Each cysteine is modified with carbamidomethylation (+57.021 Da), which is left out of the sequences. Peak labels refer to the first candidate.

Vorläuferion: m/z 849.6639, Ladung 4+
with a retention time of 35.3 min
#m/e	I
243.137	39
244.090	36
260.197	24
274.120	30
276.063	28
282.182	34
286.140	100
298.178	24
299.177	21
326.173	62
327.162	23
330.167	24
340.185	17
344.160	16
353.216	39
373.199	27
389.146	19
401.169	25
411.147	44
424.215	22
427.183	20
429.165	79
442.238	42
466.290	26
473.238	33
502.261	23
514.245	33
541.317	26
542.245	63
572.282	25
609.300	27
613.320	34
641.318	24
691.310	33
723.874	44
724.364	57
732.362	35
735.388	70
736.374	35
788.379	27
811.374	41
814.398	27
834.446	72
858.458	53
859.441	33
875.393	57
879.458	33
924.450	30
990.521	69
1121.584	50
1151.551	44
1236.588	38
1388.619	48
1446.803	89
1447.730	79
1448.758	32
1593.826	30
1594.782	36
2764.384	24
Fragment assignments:
- 442.238: y4
- 541.317: y5 +V
- 735.388: y7 +GH
- 834.446: y8 +V
- 1121.584: y11 +MGV
- 723.874: y14++ +PLD
- 1593.826: y15 +F
- 286.140: b3 +DAV
Top candidate: DAVLEDCLVM[+15.9949]PDSEIVFPLDMGVVGHVAHSK (confidence 0.90)
Mass error: +0.5 ppm
Cleavages seen: 8 of 30
Protein: Rod cGMP-specific 3',5'-cyclic phosphodiesterase subunit alpha (Pde6a, P27664)
Protein's organism: Mus musculus
Observed mass: 3394.626 Da

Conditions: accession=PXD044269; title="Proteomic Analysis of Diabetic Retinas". Material from Mus musculus was analysed. Conditions of this sample: strain: C57BL/6J; material: retina; extract: global proteome (no glycan enrichment). Proteins were proteolysed with trypsin. Spectra were acquired on LTQ Orbitrap Velos.